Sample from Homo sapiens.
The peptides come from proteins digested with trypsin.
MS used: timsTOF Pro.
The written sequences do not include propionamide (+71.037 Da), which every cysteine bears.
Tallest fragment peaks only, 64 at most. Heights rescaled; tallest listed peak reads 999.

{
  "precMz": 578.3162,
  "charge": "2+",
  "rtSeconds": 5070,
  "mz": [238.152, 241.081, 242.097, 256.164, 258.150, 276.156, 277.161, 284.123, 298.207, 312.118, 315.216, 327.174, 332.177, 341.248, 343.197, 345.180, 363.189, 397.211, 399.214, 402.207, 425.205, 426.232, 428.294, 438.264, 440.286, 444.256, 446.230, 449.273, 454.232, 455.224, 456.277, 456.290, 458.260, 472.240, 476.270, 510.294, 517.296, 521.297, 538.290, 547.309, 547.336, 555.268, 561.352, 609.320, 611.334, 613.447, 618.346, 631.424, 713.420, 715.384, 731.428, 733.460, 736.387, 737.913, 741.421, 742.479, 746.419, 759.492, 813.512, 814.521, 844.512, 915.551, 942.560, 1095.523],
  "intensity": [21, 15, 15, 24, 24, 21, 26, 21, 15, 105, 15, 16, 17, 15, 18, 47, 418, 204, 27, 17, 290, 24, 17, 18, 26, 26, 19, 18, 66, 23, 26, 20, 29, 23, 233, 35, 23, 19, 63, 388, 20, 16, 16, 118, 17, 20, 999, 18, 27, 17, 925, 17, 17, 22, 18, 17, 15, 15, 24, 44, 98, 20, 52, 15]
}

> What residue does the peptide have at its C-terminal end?
K = lysine.

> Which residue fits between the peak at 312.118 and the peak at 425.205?
The spacing comes out at 113.087. That corresponds to leucine or isoleucine (L/I), residue mass 113.084.

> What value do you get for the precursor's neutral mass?
Subtract 1.00728 from the m/z and multiply the result by 2: 1154.618 Da.

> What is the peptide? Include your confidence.
[Gln->pyro-Glu]-QEALLAAISEK [99%]

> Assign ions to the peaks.
b2 241.081 | internal LAA 256.164 | y2-H2O 258.150 | y2 276.156 | a3 284.123 | b3 312.118 | internal AAIS 343.197 | y3-H2O 345.180 | y3 363.189 | a4 397.211 | b4 425.205 | y9-H2O 2+ 449.273 | y4-H2O 458.260 | y4 476.270 | a5 510.294 | b5 538.290 | y5 547.309 | b6 609.320 | y6 618.346 | y7-H2O 713.420 | y7 731.428 | y8 844.512 | y9 915.551

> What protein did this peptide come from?
ERC protein 2 (ERC2, O15083), residues 856 to 866 (shared; other genes: 1).

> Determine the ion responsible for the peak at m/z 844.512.
The identity of the m/z 844.512 peak is y8: the last 8 residues (LLAAISEK), charge 1+.